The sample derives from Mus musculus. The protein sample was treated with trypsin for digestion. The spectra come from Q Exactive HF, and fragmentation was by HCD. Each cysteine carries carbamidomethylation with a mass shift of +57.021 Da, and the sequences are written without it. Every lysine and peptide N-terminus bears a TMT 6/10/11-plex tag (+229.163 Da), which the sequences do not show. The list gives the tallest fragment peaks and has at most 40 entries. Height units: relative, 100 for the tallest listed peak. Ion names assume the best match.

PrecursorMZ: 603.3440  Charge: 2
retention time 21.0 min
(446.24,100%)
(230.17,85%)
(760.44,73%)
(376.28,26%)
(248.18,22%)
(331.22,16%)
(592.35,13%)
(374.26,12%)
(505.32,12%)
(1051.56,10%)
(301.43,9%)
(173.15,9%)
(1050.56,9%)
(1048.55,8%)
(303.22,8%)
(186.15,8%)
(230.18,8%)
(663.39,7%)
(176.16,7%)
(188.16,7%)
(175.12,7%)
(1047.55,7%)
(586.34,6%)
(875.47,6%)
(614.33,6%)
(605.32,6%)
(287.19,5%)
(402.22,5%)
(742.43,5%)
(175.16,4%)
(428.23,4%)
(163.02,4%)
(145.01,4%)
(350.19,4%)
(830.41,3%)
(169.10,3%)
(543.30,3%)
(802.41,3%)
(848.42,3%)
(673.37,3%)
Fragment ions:
y1	376.28
y2	505.32
y3	592.35
y4	663.39
y5	760.44
y6	875.47
b1	331.22
b2	446.24
b3	543.30
b4	614.33
b6	830.41
y5-H2O	742.43
b2-H2O	428.23
a1	303.22
a4	586.34
a6	802.41
internal PA	169.10
tag ion	230.17
Possible peptides:
1) TDPASEK, secure
Chemical formula: C46[13C]8H90N10[15N]2O18
Calculated monoisotopic mass: 1204.6705 Da
Precursor error: +2.4 ppm
Bonds covered: 6 of 6
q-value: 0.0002
Protein match: Rap1 GTPase-GDP dissociation stimulator 1 (Rap1gds1, E9Q912)
Protein positions: 147-153
Residues whose order the peaks leave open: none